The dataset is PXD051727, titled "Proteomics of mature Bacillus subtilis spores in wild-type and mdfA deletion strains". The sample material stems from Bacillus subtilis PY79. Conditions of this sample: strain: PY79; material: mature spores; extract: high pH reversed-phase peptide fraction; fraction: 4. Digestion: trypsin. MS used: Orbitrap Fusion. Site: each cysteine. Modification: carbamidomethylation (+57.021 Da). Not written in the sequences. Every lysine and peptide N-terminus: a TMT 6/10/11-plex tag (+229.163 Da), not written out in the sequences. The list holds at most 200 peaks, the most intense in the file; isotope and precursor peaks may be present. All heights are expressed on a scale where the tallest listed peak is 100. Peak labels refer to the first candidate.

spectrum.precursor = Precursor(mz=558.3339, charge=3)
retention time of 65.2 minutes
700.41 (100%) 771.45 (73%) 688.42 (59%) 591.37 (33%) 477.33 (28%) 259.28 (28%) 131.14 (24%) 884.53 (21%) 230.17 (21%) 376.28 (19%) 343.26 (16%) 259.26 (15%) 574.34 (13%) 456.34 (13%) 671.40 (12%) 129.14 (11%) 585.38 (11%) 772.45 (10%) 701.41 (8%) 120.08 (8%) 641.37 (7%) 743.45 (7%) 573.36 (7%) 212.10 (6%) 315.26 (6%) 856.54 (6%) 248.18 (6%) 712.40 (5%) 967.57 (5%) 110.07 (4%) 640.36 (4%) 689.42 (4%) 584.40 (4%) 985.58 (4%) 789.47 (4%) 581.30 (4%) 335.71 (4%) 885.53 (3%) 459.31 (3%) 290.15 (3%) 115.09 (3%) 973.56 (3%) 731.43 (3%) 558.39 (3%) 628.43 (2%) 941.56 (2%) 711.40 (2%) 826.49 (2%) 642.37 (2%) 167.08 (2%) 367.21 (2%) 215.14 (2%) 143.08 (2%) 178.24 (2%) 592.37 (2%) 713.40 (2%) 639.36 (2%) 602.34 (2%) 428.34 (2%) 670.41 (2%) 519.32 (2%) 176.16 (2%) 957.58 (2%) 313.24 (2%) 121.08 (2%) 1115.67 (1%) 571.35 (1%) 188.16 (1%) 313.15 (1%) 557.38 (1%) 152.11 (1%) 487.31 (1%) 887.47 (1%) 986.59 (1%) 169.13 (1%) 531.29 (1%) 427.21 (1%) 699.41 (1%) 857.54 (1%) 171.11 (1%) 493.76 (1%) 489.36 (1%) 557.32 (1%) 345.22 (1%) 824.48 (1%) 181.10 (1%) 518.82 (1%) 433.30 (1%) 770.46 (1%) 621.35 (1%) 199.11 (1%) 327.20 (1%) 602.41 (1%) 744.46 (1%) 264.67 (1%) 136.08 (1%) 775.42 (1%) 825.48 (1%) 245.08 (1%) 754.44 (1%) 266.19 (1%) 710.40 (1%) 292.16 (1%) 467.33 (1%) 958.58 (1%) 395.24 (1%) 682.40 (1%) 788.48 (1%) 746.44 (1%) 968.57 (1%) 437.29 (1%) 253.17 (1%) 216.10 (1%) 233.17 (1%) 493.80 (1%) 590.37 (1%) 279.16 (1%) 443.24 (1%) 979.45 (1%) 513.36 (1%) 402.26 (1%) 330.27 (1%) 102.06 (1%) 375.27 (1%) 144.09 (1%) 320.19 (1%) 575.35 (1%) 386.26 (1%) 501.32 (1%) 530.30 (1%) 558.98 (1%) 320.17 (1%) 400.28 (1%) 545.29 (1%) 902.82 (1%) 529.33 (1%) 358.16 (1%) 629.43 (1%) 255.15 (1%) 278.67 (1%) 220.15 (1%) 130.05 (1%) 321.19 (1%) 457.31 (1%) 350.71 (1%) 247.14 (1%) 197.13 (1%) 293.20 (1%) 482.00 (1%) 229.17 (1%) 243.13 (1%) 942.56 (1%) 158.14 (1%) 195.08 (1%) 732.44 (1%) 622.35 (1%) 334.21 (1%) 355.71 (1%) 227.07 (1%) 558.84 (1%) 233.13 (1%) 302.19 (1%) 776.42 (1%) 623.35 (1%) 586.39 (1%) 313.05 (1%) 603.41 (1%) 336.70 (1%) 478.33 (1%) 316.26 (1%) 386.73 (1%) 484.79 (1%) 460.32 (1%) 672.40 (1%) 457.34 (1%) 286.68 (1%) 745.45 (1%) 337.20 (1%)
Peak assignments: {"700.41": "b4", "771.45": "b5", "688.42": "y4", "591.37": "y3", "477.33": "y2", "131.14": "reporter ion", "884.53": "b6", "230.17": "cleaved tag", "376.28": "y1", "343.26": "b1", "574.34": "y3-NH3", "456.34": "b2", "671.40": "y4-NH3", "129.14": "reporter ion", "585.38": "b3", "772.45": "b5 M+1", "701.41": "b4 M+1", "743.45": "a5", "573.36": "y3-H2O", "212.10": "internal PN", "315.26": "a1", "856.54": "a6", "967.57": "b7-H2O", "689.42": "y4 M+1", "985.58": "b7", "789.47": "y5", "335.71": "y4-H2O²⁺", "885.53": "b6 M+1", "459.31": "y2-H2O", "215.14": "internal LT", "592.37": "y3 M+1", "428.34": "a2", "670.41": "y4-H2O", "957.58": "a7", "313.15": "internal TPN", "986.59": "b7 M+1", "857.54": "a6 M+1", "171.11": "internal TP-CO", "181.10": "internal TP-H2O", "199.11": "internal TP", "744.46": "a5 M+1", "245.08": "internal ED", "958.58": "a7 M+1", "395.24": "y5²⁺", "682.40": "b4-H2O", "968.57": "b7-H2O M+1", "216.10": "internal NT", "102.06": "imm E", "575.35": "y3-NH3 M+1", "358.16": "internal IED", "197.13": "internal LT-H2O", "243.13": "internal IE", "227.07": "internal ED-H2O", "586.39": "b3 M+1", "478.33": "y2 M+1", "316.26": "a1 M+1", "460.32": "y2-H2O M+1", "457.34": "b2 M+1", "745.45": "a5 M+2"}
First choice: LIEDALTPNTK
Reliability: confident
Could also be: -
Elemental formula: C69[13C]8H131N15[15N]2O23; Mass error: -0.8 ppm; Matched intensity: 74%; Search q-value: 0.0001; Protein's organism: Bacillus subtilis; Observed mass: 1671.980 Da; Order taken from the database: none